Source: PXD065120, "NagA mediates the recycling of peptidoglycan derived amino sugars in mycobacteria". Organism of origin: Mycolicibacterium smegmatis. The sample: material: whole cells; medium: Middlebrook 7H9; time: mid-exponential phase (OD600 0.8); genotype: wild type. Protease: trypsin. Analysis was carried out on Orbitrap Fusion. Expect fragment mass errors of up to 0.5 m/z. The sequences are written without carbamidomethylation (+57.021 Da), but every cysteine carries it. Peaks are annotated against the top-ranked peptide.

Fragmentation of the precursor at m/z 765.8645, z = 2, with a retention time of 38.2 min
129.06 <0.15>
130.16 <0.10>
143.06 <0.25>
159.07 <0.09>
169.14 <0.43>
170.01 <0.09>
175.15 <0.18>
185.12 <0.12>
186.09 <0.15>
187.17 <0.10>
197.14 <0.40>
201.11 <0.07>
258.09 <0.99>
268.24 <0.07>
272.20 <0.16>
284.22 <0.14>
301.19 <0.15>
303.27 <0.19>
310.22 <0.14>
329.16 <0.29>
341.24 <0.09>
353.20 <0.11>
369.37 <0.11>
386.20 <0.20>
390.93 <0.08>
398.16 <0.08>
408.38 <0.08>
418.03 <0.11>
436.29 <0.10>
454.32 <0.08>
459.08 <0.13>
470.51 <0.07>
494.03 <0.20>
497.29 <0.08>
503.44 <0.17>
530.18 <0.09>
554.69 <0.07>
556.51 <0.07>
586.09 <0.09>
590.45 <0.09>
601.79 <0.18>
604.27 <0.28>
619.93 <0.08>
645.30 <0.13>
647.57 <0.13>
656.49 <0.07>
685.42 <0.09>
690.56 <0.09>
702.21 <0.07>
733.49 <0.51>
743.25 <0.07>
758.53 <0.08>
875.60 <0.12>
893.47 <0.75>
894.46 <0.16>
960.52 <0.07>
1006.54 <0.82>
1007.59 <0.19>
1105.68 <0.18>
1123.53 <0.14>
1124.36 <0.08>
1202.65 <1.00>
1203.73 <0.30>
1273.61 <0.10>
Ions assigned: b2 143.06 | y1 175.15 | b3 258.09 | a4 301.19 | y3 303.27 | b4 329.16 | a5 398.16 | b5-H2O 408.38 | a6 497.29 | y5 503.44 | y11^2 601.79 | y6 604.27 | y7 733.49 | y8 893.47 | y8 13C 894.46 | y9 1006.54 | y9 13C 1007.59 | y10 1105.68 | y11 1202.65 | y11 13C 1203.73 | y12 1273.61
Leading candidate: AADAPVICETAEAGR - secure, 99%
Molecular formula: C62H103N19O24S
Mass error: +0.0 ppm
Bonds covered: 11 of 14
Species: Mycolicibacterium smegmatis
Precursor neutral mass: 1529.714 Da
Stretches of unproven order: A11-E12, A13-G14